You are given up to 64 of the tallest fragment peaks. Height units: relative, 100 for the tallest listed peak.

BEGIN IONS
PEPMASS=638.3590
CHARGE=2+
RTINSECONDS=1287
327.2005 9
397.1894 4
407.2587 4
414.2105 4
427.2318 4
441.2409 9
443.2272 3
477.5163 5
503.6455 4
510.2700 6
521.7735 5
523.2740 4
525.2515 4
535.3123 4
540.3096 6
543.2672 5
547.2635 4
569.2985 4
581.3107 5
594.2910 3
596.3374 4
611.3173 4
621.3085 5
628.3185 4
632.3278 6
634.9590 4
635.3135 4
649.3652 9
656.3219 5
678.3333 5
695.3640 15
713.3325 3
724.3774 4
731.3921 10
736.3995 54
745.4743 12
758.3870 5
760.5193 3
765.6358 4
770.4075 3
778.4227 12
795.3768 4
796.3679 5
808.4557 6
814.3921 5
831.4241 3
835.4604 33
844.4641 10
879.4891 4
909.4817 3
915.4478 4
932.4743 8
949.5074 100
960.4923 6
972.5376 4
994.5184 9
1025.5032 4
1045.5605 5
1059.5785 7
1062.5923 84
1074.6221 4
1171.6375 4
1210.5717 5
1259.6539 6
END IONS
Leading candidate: NVINVSNQLFK, probability 0.99
Elemental formula: C57H94N16O17; Calculated monoisotopic mass: 1274.6983 Da; Share of listed intensity explained: 56%; Backbone bonds with an ion: 7 of 10; Precursor neutral mass: 1274.703 Da; Stretches of unproven order: N1-V2, L9-K11
Annotation: b3 at 327.2005 | y3 at 407.2587 | b4 at 441.2409 | b5-NH3 at 523.2740 | y4 at 535.3123 | b5 at 540.3096 | y5-NH3 at 632.3278 | y5 at 649.3652 | y6 at 736.3995 | y7 at 835.4604 | y8-NH3 at 932.4743 | y8 at 949.5074 | y9-NH3 at 1045.5605 | y9 at 1062.5923

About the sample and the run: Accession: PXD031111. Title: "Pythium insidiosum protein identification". Species sampled: Pythium sp. PV So7. Conditions of this sample: strain: Pi-S; material: cell-free culture filtrate; medium: Sabouraud dextrose broth; time: 7 days; treatment: 37 °C (body temperature). enzyme=trypsin. Instrument used: Bruker Daltonics micrOTOF series.